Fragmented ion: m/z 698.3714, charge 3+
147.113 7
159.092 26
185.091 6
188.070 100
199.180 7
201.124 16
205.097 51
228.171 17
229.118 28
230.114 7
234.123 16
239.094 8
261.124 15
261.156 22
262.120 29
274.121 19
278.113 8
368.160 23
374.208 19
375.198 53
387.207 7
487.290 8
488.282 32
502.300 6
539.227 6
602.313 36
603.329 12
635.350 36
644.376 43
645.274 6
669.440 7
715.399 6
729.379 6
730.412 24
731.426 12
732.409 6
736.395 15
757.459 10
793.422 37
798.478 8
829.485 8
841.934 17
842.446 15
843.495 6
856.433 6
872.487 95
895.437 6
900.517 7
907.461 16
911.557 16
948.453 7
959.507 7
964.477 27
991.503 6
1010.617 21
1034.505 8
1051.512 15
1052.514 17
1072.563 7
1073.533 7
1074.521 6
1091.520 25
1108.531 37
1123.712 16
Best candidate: [Carbamyl]-VKPYIIDLGSGNGTFLNNK [firm]
Elemental formula: C94H149N25O29
Calculated monoisotopic mass: 2092.0953 Da
Precursor mass error: -1.4 ppm
Share of listed intensity explained: 52%
Taxon: Homo sapiens
Precursor neutral mass: 2092.092 Da
Matched peaks: 147.113 y1; 201.124 internal ID-CO; 229.118 internal ID; 261.124 internal PY; 261.156 y2; 374.208 internal PYI; 375.198 y3; 487.290 internal PYII; 488.282 y4; 502.300 internal KPYI; 602.313 y12-H2O(2+); 635.350 y5; 644.376 b5; 715.399 internal PYIIDL; 736.395 y6; 757.459 b6; 793.422 y7; 872.487 b7; 907.461 y8; 964.477 y9; 1051.512 y10; 1052.514 y10 M+1; 1091.520 y11-NH3; 1108.531 y11

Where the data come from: Organism(s): Homo sapiens. Sample conditions: strain: U2OS; treatment: untreated; time: 0 h; extract: His10-SUMO-2 conjugate purification (denaturing). Digestion: trypsin. Precursors were fragmented using HCD.